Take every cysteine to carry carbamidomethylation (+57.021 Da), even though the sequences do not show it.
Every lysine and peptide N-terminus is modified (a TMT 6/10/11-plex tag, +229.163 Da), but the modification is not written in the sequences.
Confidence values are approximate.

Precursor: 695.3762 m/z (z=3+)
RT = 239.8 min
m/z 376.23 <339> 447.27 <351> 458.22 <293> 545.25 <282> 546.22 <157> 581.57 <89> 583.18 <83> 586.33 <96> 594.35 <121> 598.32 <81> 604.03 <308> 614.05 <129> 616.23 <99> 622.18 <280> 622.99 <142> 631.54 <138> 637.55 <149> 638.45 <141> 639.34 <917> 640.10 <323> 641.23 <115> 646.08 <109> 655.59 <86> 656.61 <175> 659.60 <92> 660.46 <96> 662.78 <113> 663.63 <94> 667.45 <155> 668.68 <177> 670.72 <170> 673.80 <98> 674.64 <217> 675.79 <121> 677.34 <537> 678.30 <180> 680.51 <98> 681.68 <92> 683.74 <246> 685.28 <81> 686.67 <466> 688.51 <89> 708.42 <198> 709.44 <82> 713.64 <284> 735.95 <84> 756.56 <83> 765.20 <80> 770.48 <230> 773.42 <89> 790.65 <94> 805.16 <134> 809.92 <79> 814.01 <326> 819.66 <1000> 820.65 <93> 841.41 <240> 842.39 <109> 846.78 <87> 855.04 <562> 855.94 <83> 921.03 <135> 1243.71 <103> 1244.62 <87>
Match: TPWVQPLLM[Oxidation]DLSPWR [good, 90%]
Modified residues: oxidation on M9; Elemental formula: C95[13C]4H151N22[15N]O24S; Error: -2.9 ppm; Share of listed intensity explained: 28%; Bond coverage: 7 of 14; Residues whose order the peaks leave open: T1-W3, P6-L8, D10-L11, P13-R15
Annotated peaks: {"y11-H2O++": 677.34, "y11++": 686.67, "b12++": 814.01, "y3+": 458.22, "y4+": 545.25, "y10++": 622.18, "b5+": 841.41, "b11++": 770.48, "b9++": 656.61, "b5+ 13C": 842.39, "y10+": 1243.71, "a3+": 586.33, "y6+": 773.42, "y10+ 13C": 1244.62, "y12++": 735.95, "b8++": 583.18}

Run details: The sample was taken from Rattus norvegicus. For digestion, trypsin was used. Setup: Orbitrap Fusion Lumos, CID. Fragment masses are of low resolution, good to about 0.5 m/z.